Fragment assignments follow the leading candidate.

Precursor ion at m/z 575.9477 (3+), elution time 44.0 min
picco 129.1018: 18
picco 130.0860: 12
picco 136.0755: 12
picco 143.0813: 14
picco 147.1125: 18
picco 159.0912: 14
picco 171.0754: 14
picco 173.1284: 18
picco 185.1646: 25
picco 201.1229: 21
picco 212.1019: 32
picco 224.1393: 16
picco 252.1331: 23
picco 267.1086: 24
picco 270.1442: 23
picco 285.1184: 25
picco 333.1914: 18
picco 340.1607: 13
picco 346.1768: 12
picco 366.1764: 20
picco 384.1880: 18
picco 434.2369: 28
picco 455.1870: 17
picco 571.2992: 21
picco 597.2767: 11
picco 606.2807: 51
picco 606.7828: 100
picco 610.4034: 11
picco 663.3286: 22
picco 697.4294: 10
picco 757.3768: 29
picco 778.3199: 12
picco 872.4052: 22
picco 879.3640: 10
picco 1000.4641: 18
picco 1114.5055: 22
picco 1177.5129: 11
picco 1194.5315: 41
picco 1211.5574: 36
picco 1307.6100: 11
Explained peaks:
129.1018,y1-H2O
130.0860,y1-NH3
147.1125,y1
159.0912,immonium W
173.1284,int(TV-CO)
201.1229,int(TV)
212.1019,int(PN)
285.1184,b4-H2O
333.1914,y2
340.1607,int(PNQ)
384.1880,b5-H2O
434.2369,y3
455.1870,int(PNQD)
571.2992,y4
597.2767,y9-H2O++
606.2807,y9++
757.3768,y5
778.3199,int(PNQDWH)
872.4052,y6
1000.4641,y7
1114.5055,y8
1194.5315,y9-NH3
1211.5574,y9
1307.6100,y10-NH3
Candidate: GGSTVIPNQDWHTWK - 99%
Modifications: none
Theoretical neutral mass: 1724.8271 Da
Mass error: -3.4 ppm
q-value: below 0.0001
Species: Sordaria macrospora
Measured neutral mass: 1724.821 Da

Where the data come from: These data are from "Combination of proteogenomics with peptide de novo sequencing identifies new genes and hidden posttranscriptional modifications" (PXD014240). Sample origin: Sordaria macrospora. Cleavage enzyme: trypsin.